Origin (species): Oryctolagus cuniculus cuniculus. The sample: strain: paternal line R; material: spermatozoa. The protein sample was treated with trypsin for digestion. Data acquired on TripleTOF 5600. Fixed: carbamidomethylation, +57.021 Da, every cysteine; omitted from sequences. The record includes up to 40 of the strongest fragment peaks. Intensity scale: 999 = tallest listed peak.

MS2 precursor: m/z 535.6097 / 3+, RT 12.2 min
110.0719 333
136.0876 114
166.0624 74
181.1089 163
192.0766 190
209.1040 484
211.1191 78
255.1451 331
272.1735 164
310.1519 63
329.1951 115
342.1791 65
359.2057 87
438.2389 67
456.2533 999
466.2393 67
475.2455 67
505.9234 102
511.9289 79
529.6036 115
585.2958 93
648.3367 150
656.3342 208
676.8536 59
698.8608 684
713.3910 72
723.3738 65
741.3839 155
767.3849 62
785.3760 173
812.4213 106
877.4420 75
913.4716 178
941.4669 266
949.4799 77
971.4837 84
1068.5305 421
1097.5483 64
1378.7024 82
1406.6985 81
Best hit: AHTARPSVEAEPSPR (99%)
Mods: none; Elemental formula: C67H109N23O23; Monoisotopic mass: 1603.8067 Da; Precursor error: +0.4 ppm; Share of listed intensity explained: 76%; Bonds covered: 11 of 14; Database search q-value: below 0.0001; Protein match: Leucine-rich repeat-containing protein 37 N-terminal domain-containing protein (A0A5F9CMC7); Precursor neutral mass: 1603.807 Da; Stretches of unproven order: A4-R5, S7-V8, P14-R15
Explained peaks: 110.07 is imm. H | 181.11 is a2 | 209.10 is b2 | 255.15 is y2-NH3 | 272.17 is y2 | 310.15 is b3 | 329.20 is internal TAR | 342.18 is y3-NH3 | 359.21 is y3 | 438.24 is y4-H2O | 456.25 is y4 | 466.24 is b9-H2O²⁺ | 475.25 is b9²⁺ | 511.93 is y14³⁺ | 529.60 is precursor-H2O³⁺ | 585.30 is y5 | 648.34 is y12²⁺ | 656.33 is y6 | 698.86 is y13²⁺ | 767.38 is y14²⁺ | 785.38 is y7 | 949.48 is b9 | 971.48 is y9 | 1068.53 is y10 | 1378.70 is y13-H2O